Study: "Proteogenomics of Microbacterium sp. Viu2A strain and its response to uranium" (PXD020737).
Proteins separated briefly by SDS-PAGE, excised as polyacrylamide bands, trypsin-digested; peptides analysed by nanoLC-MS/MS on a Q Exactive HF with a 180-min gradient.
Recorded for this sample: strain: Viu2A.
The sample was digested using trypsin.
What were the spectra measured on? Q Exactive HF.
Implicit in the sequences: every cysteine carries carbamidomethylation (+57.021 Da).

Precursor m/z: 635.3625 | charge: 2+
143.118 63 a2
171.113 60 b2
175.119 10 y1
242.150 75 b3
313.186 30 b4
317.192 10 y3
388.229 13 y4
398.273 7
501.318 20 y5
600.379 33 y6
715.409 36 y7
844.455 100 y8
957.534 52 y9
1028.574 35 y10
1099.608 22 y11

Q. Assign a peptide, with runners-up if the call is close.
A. GIAALEDVLAAAR (0.99)

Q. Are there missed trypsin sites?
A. It has none.